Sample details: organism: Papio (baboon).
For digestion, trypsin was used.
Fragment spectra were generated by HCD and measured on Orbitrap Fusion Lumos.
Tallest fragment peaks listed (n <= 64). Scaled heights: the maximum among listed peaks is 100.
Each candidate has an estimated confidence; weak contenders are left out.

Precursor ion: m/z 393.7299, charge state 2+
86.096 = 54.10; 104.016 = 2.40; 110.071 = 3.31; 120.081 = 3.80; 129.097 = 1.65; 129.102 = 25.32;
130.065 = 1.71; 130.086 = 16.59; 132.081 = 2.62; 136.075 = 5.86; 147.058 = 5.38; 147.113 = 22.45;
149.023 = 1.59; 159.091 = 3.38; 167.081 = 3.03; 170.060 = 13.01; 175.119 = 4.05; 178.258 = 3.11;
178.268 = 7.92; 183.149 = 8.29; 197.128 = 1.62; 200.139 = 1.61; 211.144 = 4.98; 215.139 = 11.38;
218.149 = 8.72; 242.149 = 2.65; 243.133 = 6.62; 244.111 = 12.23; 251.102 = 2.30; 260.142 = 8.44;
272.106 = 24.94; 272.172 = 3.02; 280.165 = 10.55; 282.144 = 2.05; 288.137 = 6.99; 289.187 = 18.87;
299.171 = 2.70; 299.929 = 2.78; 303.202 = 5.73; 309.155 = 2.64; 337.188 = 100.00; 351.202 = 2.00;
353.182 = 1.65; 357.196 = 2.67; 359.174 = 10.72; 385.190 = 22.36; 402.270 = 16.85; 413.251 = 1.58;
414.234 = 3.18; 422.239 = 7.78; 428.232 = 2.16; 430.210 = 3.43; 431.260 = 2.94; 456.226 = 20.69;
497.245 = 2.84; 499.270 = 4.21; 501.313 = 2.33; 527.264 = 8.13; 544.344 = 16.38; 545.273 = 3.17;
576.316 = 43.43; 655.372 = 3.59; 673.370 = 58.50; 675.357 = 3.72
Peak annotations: y6^2+ 337.188 | y6 673.370 | immonium L/I 86.096 | y5 576.316 | y1-H2O 129.102 | PC(pam) internal 272.106 | y1 147.113 | b3 385.190 | PC(pam)IA internal 456.226 | y3 289.187 | y4 402.270 | y1-NH3 130.086 | PC(pam)-CO internal 244.111 | C(pam)IA internal 359.174 | y2 218.149 | C(pam)I-CO internal 260.142 | a2 183.149 | PC(pam)IAA internal 527.264 | C(pam)I internal 288.137 | b2 211.144 | C(pam)IAA internal 430.210 | a3 357.196 | y2-H2O 200.139
Possible peptides:
- LPC(pam)IAAK [probable]
Modifications: propionamide on C3
Calculated mass: 785.4469 Da
Precursor error: -2.2 ppm
Backbone bonds with an ion: 6 of 6
From protein: Citrate synthase (CS, A0A2I3LP12)
Protein positions: 209-215
Measured neutral mass: 785.445 Da
Order taken from the database: none